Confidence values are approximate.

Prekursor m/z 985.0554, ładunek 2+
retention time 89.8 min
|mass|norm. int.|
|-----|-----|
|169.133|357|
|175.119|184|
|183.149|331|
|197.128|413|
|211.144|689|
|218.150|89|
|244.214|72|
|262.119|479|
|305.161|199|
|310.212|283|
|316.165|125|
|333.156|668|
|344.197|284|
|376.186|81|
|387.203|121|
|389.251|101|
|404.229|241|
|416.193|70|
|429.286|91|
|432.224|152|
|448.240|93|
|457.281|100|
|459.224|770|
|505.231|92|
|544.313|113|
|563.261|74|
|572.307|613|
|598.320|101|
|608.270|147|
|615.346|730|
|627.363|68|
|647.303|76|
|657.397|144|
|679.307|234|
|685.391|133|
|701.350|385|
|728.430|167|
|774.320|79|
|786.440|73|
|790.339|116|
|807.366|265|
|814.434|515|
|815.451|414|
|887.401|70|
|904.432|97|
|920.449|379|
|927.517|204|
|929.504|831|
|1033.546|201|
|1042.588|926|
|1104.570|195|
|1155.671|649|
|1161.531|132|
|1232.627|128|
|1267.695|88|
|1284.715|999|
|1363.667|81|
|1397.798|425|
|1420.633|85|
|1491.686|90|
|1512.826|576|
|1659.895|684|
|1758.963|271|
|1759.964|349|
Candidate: IPVFDIEIINSLPETLR
Chance of being right: 99%
Lower-ranked matches: n/a
Theoretical neutral mass: 1968.0932 Da
Error: +1.6 ppm
Explained intensity: 71%
Cleavages seen: 12 of 16
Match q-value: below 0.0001
Protein: Uncharacterized protein (EHI_035430, C4LXX4)
Protein positions: 875-891
Protein's organism: Entamoeba histolytica
Observed mass: 1968.096 Da
Assignments: int PV-CO = 169.133, y1+ = 175.119, a2+ = 183.149, int PV = 197.128, b2+ = 211.144, b3+ = 310.212, int PVF = 344.197, int FDI = 376.186, y3+ = 389.251, a4+ = 429.286, b4+ = 457.281, int PVFD = 459.224, int FDIE = 505.231, a5+ = 544.313, b5+ = 572.307, y5-NH3+ = 598.320, y5+ = 615.346, a6+ = 657.397, b6+ = 685.391, int PVFDIE = 701.350, y6+ = 728.430, a7+ = 786.440, b7+ = 814.434, b8+ = 927.517, y8+ = 929.504, y9+ = 1042.588, y10+ = 1155.671, y11-NH3+ = 1267.695, y11+ = 1284.715, y12+ = 1397.798, y13+ = 1512.826, y14+ = 1659.895, y15+ = 1758.963, y15+ 13C = 1759.964
Likely also present: GGFAVPGFNFNNLEQMQAIIQAC[Carbamidomethyl]TEAK (3+, m/z 985.81): y2+ = 218.150, b3+ = 262.119, b4+ = 333.156, b5+ = 432.224, y4+ = 448.240, y5+ = 608.270, y6+ = 679.307, y7+ = 807.366, y8+ = 920.449, y10+ = 1104.570, y11+ = 1232.627, y12+ = 1363.667

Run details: Origin (species): Entamoeba histolytica HM-1:IMSS. Sample details: strain: HM-1:IMSS; material: trophozoites; genotype: empty vector (pEhEx-HA mock); treatment: DSP crosslinking; medium: BIS medium; extract: anti-HA co-immunoprecipitation eluate. Digestion of the proteins employed trypsin. Source instrument: Orbitrap Fusion Lumos.